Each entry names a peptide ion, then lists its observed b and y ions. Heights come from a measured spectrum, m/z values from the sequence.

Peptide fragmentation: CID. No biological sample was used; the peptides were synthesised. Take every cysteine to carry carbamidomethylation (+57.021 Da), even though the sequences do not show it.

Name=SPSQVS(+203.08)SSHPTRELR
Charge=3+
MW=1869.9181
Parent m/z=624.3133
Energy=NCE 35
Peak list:
(185.092,0.050) b2
(272.124,0.040) b3
(287.177,0.040) y4++
(288.203,0.310) y2
(337.701,0.040) y5++
(386.227,0.100) y6++
(400.183,0.120) b4
(417.246,0.030) y3
(454.757,0.100) y7++
(498.273,0.080) y8++
(499.251,0.270) b5
(541.789,0.260) y9++
(550.746,0.720) b9++
(573.347,0.040) y4
(674.394,0.030) y5
(686.844,0.970) y10++
(727.847,0.060) b12++
(736.379,0.720) y11++
(771.447,0.060) y6
(789.362,0.040) b6
(792.368,0.930) b13++
(800.408,0.690) y12++
(843.924,1.000) y13++
(848.910,0.070) b14++
(876.395,0.020) b7
(892.450,0.070) y14++
(908.506,0.030) y7
(963.427,0.060) b8
(1100.485,0.050) b9
$$$$

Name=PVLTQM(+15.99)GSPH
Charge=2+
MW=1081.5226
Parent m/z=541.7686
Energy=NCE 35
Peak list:
(156.077,0.030) y1
(197.128,0.450) b2
(253.130,0.320) y2
(310.213,0.240) b3
(336.642,0.020) y6++
(340.162,0.050) y3
(387.166,0.020) y7++
(397.183,0.180) y4
(411.260,0.140) b4
(443.708,0.370) y8++
(493.242,0.160) y9++
(672.277,0.170) y6
(686.354,0.110) b6
(743.376,0.060) b7
(773.325,0.710) y7
(830.408,0.160) b8
(886.409,1.000) y8
(927.460,0.050) b9
(985.477,0.060) y9
$$$$

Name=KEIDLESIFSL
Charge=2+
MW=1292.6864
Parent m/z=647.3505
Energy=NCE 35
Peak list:
(219.134,0.310) y2
(258.145,0.020) b2
(364.695,0.010) b6++
(366.202,0.420) y3
(371.229,0.120) b3
(464.753,0.020) b8++
(479.286,0.060) y4
(486.256,0.090) b4
(538.287,0.230) b9++
(566.318,0.430) y5
(581.803,1.000) b10++
(599.340,0.500) b5
(695.361,0.340) y6
(728.383,0.690) b6
(808.445,0.070) y7
(815.415,0.140) b7
(923.472,0.070) y8
(928.499,0.890) b8
(1036.556,0.030) y9
(1075.567,0.920) b9
(1162.599,0.140) b10
$$$$

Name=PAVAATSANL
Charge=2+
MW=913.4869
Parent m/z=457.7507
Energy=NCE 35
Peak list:
(169.097,0.030) b2
(246.145,0.140) y2
(268.166,0.080) b3
(317.182,0.040) y3
(339.203,0.090) b4
(404.214,0.820) y4
(410.240,0.290) b5
(505.262,0.200) y5
(511.287,1.000) b6
(576.299,0.020) y6
(598.320,0.100) b7
(647.336,0.120) y7
(669.357,0.130) b8
(783.400,0.110) b9
$$$$

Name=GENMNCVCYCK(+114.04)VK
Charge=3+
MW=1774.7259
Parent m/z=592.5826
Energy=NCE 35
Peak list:
(187.071,0.050) b2
(301.114,0.030) b3
(324.679,0.010) y4++
(406.210,0.040) y5++
(432.155,0.020) b4
(486.225,0.100) y6++
(488.319,0.030) y3
(535.760,0.070) y7++
(546.198,0.030) b5
(615.775,0.100) y8++
(648.350,0.030) y4
(672.797,0.300) y9++
(706.228,0.010) b6
(738.317,0.110) y10++
(795.338,1.000) y11++
(805.297,0.010) b7
(811.413,0.040) y5
(815.317,0.020) b12++
(971.444,0.030) y6
$$$$

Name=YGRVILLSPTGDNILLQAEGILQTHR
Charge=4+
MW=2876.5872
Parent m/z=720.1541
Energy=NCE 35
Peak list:
(408.261,0.030) b7++
(451.777,0.090) b8++
(500.303,0.010) b9++
(541.284,0.010) y4
(550.827,0.020) b10++
(589.346,0.030) b5
(633.352,0.020) y11++
(654.368,0.180) y5
(659.357,1.000) y18+++
(688.367,0.100) y19+++
(689.894,0.100) y12++
(693.872,0.020) b13++
(702.430,0.090) b6
(746.436,0.020) y13++
(750.414,0.010) b14++
(803.457,0.010) y14++
(815.514,0.130) b7
(860.971,0.030) y15++
(889.481,0.120) y16++
(902.546,0.350) b8
(905.515,0.010) y25+++
(940.005,0.100) y17++
(988.532,0.460) y18++
(1024.553,0.040) y9
(1032.048,0.110) y19++
(1088.590,0.010) y20++
$$$$

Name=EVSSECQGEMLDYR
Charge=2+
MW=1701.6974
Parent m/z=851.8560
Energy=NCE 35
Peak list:
(316.150,0.030) b3
(338.182,0.900) y2
(403.182,0.030) b4
(453.209,0.610) y3
(506.232,0.010) y8++
(532.225,0.060) b5
(566.293,0.640) y4
(586.247,0.130) y9++
(650.768,0.040) y10++
(692.256,0.040) b6
(694.284,0.100) y11++
(697.334,0.870) y5
(737.800,0.900) y12++
(787.335,0.160) y13++
(820.314,0.410) b7
(826.376,0.300) y6
(877.336,0.030) b8
(883.398,1.000) y7
(1006.378,0.230) b9
(1011.456,0.390) y8
(1137.419,0.290) b10
(1171.487,1.000) y9
(1250.503,0.320) b11
(1300.530,0.220) y10
(1365.530,0.260) b12
(1387.562,0.160) y11
(1474.594,0.120) y12
(1528.593,0.150) b13
$$$$

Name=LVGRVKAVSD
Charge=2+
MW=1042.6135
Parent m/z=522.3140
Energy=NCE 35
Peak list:
(213.160,0.110) b2
(221.077,0.130) y2
(270.181,0.020) b3
(320.145,0.030) y3
(327.227,0.030) b6++
(362.745,0.070) b7++
(387.727,0.030) y7++
(391.182,0.060) y4
(412.279,0.270) b8++
(416.238,0.090) y8++
(426.282,0.080) b4
(455.795,1.000) b9++
(465.772,0.670) y9++
(525.351,0.010) b5
(618.346,0.050) y6
(653.446,0.230) b6
(724.483,0.120) b7
(774.447,0.020) y7
(823.551,0.220) b8
(831.468,0.200) y8
(910.583,0.040) b9
(930.537,0.020) y9
$$$$

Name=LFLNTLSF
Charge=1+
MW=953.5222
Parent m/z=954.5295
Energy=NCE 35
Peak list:
(374.244,0.051) b3
(467.250,0.026) y4
(488.287,0.103) b4
(581.293,0.090) y5
(589.334,0.423) b5
(694.377,0.179) y6
(702.419,1.000) b6
(789.451,0.256) b7
(841.445,0.026) y7
$$$$

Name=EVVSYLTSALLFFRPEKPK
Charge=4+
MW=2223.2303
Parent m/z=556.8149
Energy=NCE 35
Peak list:
(251.155,0.010) y4++
(377.732,0.020) y6++
(387.897,0.040) y9+++
(425.592,0.010) y10+++
(449.271,0.020) y11+++
(451.266,0.110) y7++
(478.282,0.080) y12+++
(511.964,0.160) y13+++
(524.801,0.200) y8++
(581.343,0.150) y9++
(598.356,0.110) y5
(604.014,0.230) y15+++
(633.024,1.000) y16+++
(637.885,0.230) y10++
(661.031,0.080) b17+++
(666.047,0.330) y17+++
(673.403,0.120) y11++
(691.366,0.020) b6
(716.919,0.220) y12++
(767.443,0.160) y13++
(823.985,0.090) y14++
(950.483,0.010) b9
(1063.567,0.010) b10
$$$$

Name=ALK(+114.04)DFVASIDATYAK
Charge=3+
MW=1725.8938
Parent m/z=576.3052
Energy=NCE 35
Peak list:
(185.128,0.020) b2
(218.150,0.020) y2
(381.213,0.350) y3
(391.208,0.090) y7++
(394.719,0.150) b6++
(427.266,0.050) b3
(430.237,0.140) b7++
(434.724,0.120) y8++
(470.243,0.270) y9++
(473.753,0.130) b8++
(482.261,0.130) y4
(519.777,0.030) y10++
(530.295,0.140) b9++
(542.293,0.030) b4
(553.298,0.200) y5
(587.809,0.100) b10++
(623.327,0.090) b11++
(650.825,0.050) y12++
(668.325,1.000) y6
(673.851,0.140) b12++
(689.362,0.070) b5
(755.383,0.020) b13++
(771.894,0.180) y13++
(781.409,0.210) y7
(788.430,0.290) b6
(790.901,0.050) b14++
(859.467,0.140) b7
(868.441,0.240) y8
(939.478,0.150) y9
(946.499,0.080) b8
$$$$

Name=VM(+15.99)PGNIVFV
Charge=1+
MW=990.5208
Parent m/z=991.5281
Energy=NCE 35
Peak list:
(515.228,0.010) b5
(628.312,0.240) b6
(727.381,0.360) b7
(745.424,1.000) y7
(874.449,0.280) b8
(892.460,0.010) y8
$$$$